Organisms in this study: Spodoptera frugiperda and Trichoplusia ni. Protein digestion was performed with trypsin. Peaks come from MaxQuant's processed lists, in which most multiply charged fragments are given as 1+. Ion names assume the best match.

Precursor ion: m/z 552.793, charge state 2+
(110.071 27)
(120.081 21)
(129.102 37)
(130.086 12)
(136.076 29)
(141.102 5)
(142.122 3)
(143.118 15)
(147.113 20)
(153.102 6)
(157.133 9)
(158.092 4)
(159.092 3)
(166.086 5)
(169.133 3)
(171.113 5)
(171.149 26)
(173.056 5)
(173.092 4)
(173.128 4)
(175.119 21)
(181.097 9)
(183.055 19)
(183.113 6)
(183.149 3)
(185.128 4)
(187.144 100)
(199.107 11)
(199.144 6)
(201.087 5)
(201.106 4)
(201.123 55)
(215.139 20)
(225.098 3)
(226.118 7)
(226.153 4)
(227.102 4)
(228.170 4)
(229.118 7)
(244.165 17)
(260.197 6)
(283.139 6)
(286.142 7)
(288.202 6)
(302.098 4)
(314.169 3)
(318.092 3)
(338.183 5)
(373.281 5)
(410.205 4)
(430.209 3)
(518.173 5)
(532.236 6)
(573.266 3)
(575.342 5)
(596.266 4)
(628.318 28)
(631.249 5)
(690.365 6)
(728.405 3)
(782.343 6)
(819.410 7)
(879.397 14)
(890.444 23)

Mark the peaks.
- 129.102: y1-H2O+
- 130.086: y1-NH3+
- 147.113: y1+
- 187.144: a2+
- 215.139: b2+
- 260.197: y2+
- 314.169: internal LAE
- 318.092: internal DSD
- 373.281: y3+
- 410.205: y7++
- 575.342: y5+
- 690.365: y6+
- 819.410: y7+
- 890.444: y8+

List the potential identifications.
1. TLAEDSDLLK	very strong